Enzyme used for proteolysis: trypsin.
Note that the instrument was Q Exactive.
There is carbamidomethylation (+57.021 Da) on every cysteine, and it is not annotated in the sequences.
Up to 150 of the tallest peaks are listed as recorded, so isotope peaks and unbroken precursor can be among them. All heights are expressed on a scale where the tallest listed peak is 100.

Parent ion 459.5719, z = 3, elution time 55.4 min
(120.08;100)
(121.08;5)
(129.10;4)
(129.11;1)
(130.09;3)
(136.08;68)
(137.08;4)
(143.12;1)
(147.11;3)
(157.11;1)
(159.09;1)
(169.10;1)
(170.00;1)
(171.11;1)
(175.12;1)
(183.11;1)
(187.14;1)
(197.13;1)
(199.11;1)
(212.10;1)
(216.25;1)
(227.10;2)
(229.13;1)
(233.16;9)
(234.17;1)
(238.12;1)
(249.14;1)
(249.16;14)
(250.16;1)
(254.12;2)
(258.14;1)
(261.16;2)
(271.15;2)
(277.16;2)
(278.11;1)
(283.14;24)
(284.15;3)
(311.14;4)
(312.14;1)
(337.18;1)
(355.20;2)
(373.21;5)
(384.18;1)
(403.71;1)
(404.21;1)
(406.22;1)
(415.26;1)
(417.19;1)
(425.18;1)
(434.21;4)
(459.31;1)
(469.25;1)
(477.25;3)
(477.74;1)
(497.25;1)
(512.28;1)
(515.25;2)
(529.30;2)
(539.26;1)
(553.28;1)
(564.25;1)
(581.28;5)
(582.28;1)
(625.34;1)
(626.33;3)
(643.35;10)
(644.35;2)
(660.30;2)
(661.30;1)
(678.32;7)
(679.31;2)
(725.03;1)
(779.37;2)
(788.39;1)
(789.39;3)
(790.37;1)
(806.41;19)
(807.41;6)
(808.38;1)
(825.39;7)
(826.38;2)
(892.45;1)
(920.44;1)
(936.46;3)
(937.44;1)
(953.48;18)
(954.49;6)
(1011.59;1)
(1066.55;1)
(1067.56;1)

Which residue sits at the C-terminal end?
The residue is lysine (K).

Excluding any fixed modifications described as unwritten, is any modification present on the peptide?
No modification to report.

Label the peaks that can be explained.
120.08 [imm. F]; 136.08 [imm. Y]; 283.14 [a2]; 806.41 [y6]; 953.48 [y7]; 249.16 [internal YI-CO]; 643.35 [y5]; 233.16 [internal IF-CO]; 954.49 [y7 isotope]; 807.41 [y6 isotope]; 121.08 [imm. F isotope]; 373.21 [y3]; 581.28 [internal FYNR]; 434.21 [internal YNR]; 129.10 [y1-H2O]; 311.14 [b2]; 137.08 [imm. Y isotope]; 477.25 [y7++]; 130.09 [y1-NH3]; 789.39 [y6-NH3]; 147.11 [y1]; 936.46 [y7-NH3]; 626.33 [y5-NH3]; 284.15 [a2 isotope]; 277.16 [internal YI]; 261.16 [internal IF]; 529.30 [y4]; 271.15 [internal NR]; 227.10 [internal PE]; 355.20 [y3-H2O]; 403.71 [y6++]; 250.16 [internal YI-CO isotope]; 512.28 [y4-NH3]; 258.14 [y2-H2O]; 278.11 [internal YN]; 199.11 [internal PE-CO]; 553.28 [b4-H2O]; 625.34 [y5-H2O]; 234.17 [internal IF-CO isotope]; 497.25 [internal NRPE]; 404.21 [y6++ isotope]; 312.14 [b2 isotope]; 406.22 [b3-H2O]; 425.18 [internal FYN]

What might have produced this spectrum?
FYIFYNRPEK (near certain, 99%)